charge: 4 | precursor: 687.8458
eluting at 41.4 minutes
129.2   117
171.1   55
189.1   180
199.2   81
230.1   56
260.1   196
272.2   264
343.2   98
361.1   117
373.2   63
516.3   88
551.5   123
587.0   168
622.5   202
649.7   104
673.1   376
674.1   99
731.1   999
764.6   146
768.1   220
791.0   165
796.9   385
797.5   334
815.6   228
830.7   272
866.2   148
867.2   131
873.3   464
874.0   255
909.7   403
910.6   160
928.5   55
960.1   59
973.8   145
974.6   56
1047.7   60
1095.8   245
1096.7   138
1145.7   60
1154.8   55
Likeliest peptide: MGATPTPFKSTGDITAAGVTEASREPR
Reliability: 99%
Chemical formula: C116H190N34O41S
Theoretical neutral mass: 2747.3548 Da
Explained intensity: 71%
Backbone bonds with an ion: 13 of 26
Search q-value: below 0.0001
From protein: Tight junction protein 2 (Tjp2, Q9Z0U1)
Position in protein: 432-458
Organism: Mus musculus
Neutral mass: 2747.354 Da
Order not shown by the fragments: P7-F8, T11-I14, A17-E25, P26-R27
Assigned peaks:
mz,ion
171.1,b2-H2O
189.1,b2
260.1,b3
272.2,y2
343.2,b4-H2O
361.1,b4
551.5,y10^2 or b11-H2O^2
587.0,y11^2
622.5,y12^2
649.7,y19^3
673.1,y13^2
731.1,y21^3
764.6,y22^3
796.9,y23^3
815.6,y16^2 or b17-H2O^2
830.7,y24^3
866.2,y17^2
873.3,y26^3
909.7,y18^2
928.5,y8-NH3
973.8,y19^2
1095.8,y21^2

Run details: The biological material was derived from Mus musculus. Recorded for this sample: strain: TX1072 female embryonic stem cell line or derived clone; material: embryonic stem cell nuclear extract; extract: anti-FLAG immunoprecipitation, on-bead digest. Peptides were produced with trypsin as the protease. Fragment spectra were generated by HCD and measured on Orbitrap Fusion. Fragments were measured at unit resolution, so match them within 0.5 m/z.